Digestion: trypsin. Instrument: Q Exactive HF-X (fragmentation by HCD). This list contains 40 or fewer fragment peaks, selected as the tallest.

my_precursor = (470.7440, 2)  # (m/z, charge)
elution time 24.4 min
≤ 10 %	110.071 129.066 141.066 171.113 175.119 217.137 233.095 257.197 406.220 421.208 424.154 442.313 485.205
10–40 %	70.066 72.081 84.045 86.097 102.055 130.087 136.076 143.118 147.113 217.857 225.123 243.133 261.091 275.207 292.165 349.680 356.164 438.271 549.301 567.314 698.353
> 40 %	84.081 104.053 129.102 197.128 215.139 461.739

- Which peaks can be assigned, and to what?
    147.11 y1
  275.21 y2
  438.27 y3
  567.31 y4
  698.35 y5
  349.68 y5²⁺
  406.22 y6²⁺
  243.13 b2
  129.10 y1-H2O
  130.09 y1-NH3
  257.20 y2-H2O
  549.30 y4-H2O
  225.12 b2-H2O
  356.16 b3-H2O
  485.21 b4-H2O
  102.06 a1
  215.14 a2
  461.74 precursor-H2O²⁺
  233.10 int. ME-CO
  261.09 int. ME
  292.17 int. YK
  421.21 int. EYK
  424.15 int. MEY
  84.05 Imm-E-H2O
  84.08 Imm-K-NH3
  86.10 Imm-L/I
  104.05 Imm-M
  136.08 Imm-Y

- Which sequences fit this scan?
  ELMEYKK (confidence 0.99)

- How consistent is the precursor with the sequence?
  Since the calculated m/z is 470.7441, the error works out to -0.1 ppm.

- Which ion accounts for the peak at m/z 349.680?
  What appears at m/z 349.680 is y5²⁺, namely the last 5 residues (MEYKK), charge 2+.

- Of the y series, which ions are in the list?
  y1, y2, y3, y4, y5 and y6.